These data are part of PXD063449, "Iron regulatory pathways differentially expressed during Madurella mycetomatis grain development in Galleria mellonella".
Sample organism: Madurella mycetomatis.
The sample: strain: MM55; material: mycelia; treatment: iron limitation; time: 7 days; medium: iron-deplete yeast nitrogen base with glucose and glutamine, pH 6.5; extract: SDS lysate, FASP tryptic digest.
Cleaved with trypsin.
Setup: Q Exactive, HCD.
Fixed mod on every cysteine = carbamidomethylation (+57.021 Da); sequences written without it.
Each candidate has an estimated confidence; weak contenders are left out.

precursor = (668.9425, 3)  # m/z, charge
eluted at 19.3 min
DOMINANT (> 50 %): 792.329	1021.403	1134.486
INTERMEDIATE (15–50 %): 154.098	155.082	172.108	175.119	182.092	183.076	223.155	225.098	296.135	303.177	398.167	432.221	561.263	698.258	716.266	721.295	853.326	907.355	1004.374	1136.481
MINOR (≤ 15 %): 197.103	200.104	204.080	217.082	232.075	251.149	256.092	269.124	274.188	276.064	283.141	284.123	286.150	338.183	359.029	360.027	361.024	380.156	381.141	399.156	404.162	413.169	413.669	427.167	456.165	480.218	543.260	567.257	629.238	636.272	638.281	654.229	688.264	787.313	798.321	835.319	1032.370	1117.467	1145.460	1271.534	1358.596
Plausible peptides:
* QATDCASHINDACEEQR - 0.99
Modified residues: only the fixed ones | Formula: C76H121N27O33S2 | Monoisotopic mass: 2003.8062 Da | Mass error: -0.2 ppm | Share of listed intensity explained: 77% | Cleavages seen: 12 of 16 | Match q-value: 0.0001 | Protein match: Branched-chain-amino-acid aminotransferase TOXF (MMYC01_201714, A0A175WEH8) | Location: 173-189 | Residues the ladder does not order: Q1-A2, T3-A6
Fragment matches: y1 175.12 | y2 303.18 | y3 432.22 | y4 561.26 | y5 721.30 | y6 792.33 | y7 907.36 | y8 1021.40 | y9 1134.49 | y10 1271.53 | y10^2 636.27 | y11 1358.60 | b2 200.10 | b14^2 787.31 | y2-NH3 286.15 | y4-H2O 543.26 | y8-NH3 1004.37 | y9-NH3 1117.47 | b2-H2O 182.09 | b2-NH3 183.08 | b3-H2O 283.14 | b3-NH3 284.12 | b4-H2O 398.17 | b4-NH3 399.16 | b6-H2O 629.24 | b7-H2O 716.27 | b8-H2O 853.33 | b8-H2O^2 427.17 | a2 172.11 | int. SH-CO 197.10 | int. CA-CO 204.08 | int. TD 217.08 | int. HI-CO 223.16 | int. SH 225.10 | int. CA 232.08 | int. HI 251.15 | int. DC 276.06 | int. ASH 296.14 | int. SHI 338.18 | int. CASH 456.17 | int. HIND 480.22